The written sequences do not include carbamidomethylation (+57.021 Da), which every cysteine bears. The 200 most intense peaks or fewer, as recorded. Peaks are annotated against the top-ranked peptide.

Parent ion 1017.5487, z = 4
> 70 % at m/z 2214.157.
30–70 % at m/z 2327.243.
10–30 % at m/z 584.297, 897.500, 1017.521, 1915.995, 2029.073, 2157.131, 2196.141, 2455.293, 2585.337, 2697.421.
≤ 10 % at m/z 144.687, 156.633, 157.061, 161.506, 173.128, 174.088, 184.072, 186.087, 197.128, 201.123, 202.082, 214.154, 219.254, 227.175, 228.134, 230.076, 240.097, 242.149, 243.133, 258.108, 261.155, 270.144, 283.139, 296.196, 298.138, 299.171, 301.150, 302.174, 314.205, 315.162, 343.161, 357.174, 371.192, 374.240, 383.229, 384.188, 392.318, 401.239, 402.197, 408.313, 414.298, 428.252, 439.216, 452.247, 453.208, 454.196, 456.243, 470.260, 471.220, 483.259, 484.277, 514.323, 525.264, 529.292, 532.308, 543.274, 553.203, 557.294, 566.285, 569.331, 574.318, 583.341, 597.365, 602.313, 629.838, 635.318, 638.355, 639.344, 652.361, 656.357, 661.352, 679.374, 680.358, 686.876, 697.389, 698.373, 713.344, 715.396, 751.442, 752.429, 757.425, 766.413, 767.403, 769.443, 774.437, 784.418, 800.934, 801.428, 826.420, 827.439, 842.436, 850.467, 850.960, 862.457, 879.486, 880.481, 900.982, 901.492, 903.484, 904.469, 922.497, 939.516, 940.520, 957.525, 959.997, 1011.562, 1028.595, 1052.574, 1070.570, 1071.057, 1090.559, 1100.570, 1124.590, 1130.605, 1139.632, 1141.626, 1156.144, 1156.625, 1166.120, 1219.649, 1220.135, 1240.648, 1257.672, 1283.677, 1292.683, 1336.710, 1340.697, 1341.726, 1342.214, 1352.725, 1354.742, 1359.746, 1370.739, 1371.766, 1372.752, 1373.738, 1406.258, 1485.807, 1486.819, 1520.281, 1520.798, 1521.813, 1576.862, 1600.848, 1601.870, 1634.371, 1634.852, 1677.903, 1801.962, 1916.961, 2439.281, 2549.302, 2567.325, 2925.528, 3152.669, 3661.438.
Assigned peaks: 261.155 [y2+ +NK], 374.240 [y3+ +L], 532.308 [y5+ +GT], 661.352 [y6+ +E], 774.437 [y7+ +I], 903.484 [y8+ +E], 452.247 [y8++], 1130.605 [y10+ +LN], 1372.752 [y12+ +NK], 686.876 [y12++], 1485.807 [y13+ +L], 1600.848 [y14+ +D], 800.934 [y14++], 850.467 [y15++ +V], 900.982 [y16++ +T], 1915.995 [y17+ +D], 639.344 [y17+++], 2029.073 [y18+ +L], 2157.131 [y19+ +Q], 2214.157 [y20+ +G], 2327.243 [y21+ +L], 2455.293 [y22+ +Q], 1292.683 [y23++ +E], 2697.421 [y24+ +L], 2925.528 [y26+ +DL], 1520.281 [y27++ +N], 3152.669 [y28+ +I], 202.082 [b2+ +NS], 301.150 [b3+ +V], 402.197 [b4+ +T], 602.313 [b6+ +SL], 715.396 [b7+ +L], 1028.595 [b10+ +SII], 1257.672 [b12+ +ND], 1370.739 [b13+ +L], 557.294 [y10-NH3++], 1354.742 [y12-H2O+], 1070.570 [y19-NH3++], 2196.141 [y20-H2O+], 1219.649 [y22-NH3++], 2567.325 [y23-NH3+], 1283.677 [y23-H2O++], 1340.697 [y24-NH3++], 184.072 [b2-H2O+], 283.139 [b3-H2O+], 384.188 [b4-H2O+], 471.220 [b5-H2O+], 584.297 [b6-H2O+], 697.389 [b7-H2O+], 698.373 [b7-NH3+], 784.418 [b8-H2O+], 897.500 [b9-H2O+], 1011.562 [b10-NH3+], 1240.648 [b12-NH3+], 1352.725 [b13-H2O+], 174.088 [a2+], 574.318 [a6+], 173.128 [int VT-CO], 186.087 [int GQ], 201.123 [int VT], 214.154 [int QL-CO], 227.175 [int LL], 228.134 [int IN], 230.076 [int ND], 240.097 [int EQ-H2O], 242.149 [int QL], 243.133 [int LE], 258.108 [int EQ], 296.196 [int SLL-H2O], 299.171 [int QLG], 314.205 [int SLL], 343.161 [int IND], 357.174 [int QLD], 371.192 [int LEQ], 401.239 [int VTSL], 428.252 [int SIIN], 456.243 [int IIND], 470.260 [int LNEI], 484.277 [int LLEQ], 1486.819 [y13+ iso1]
Interpretation: NSVTSLLSIINDLLEQLGQLDTVDLNKLNEIEGTLNK (high, 99%)
Mods: none
Calculated mass: 4066.1685 Da
Mass error: -0.7 ppm
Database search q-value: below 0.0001
Source protein: Laminin subunit gamma-1 (LAMC1, P11047)
Order taken from the database: N1-S2, S5-L6, S8-I9, N26-K27, L28-N29, G33-T34, N36-K37

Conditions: Sample organism: Homo sapiens. Recorded for this sample: material: kidney glomeruli (laser-microdissected, FFPE biopsy); clinical group: membranous nephropathy. Protease for the digest: trypsin. These spectra were measured on Q Exactive.